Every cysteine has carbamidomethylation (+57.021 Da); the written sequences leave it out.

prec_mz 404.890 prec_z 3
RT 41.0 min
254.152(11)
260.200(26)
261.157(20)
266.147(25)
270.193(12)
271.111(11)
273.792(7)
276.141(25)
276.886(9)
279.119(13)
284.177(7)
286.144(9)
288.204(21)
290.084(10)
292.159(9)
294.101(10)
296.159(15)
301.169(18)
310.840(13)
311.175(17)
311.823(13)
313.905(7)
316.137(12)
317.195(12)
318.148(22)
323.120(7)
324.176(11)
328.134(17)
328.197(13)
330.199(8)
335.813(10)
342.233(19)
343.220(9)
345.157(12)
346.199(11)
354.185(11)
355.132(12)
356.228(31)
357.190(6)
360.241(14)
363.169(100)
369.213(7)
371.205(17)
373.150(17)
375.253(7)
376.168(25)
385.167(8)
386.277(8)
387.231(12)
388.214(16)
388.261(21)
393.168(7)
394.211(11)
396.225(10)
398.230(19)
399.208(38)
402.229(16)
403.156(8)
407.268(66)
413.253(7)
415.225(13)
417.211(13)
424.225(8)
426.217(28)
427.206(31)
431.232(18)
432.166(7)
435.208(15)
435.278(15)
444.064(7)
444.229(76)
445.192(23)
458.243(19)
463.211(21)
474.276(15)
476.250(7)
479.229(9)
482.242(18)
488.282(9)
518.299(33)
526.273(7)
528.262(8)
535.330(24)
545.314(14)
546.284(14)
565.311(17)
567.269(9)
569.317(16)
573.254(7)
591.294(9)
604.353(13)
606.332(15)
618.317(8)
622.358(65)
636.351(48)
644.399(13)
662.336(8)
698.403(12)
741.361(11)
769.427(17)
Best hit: KSPMFSQFIK
Estimated confidence: 99%
Modifications: none
Peaks accounted for: y2 (260.200), b3-NH3 (296.159), internal FSQ-H2O (345.157), internal FSQ (363.169), internal PMF (376.168), precursor-NH3^3+ (399.208), y3 (407.268), b4-H2O (426.217), b4-NH3 (427.206), b4 (444.229), internal SQFI (476.250), y4-NH3 (518.299), y4 (535.330), b5 (591.294), y5-H2O (604.353), y5 (622.358), y6 (769.427)

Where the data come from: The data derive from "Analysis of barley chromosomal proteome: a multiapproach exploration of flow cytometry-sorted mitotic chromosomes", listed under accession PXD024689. The origin of the sample is Hordeum vulgare. Sample conditions: strain: Morex. Proteins were digested with trypsin. What were the spectra measured on? maXis.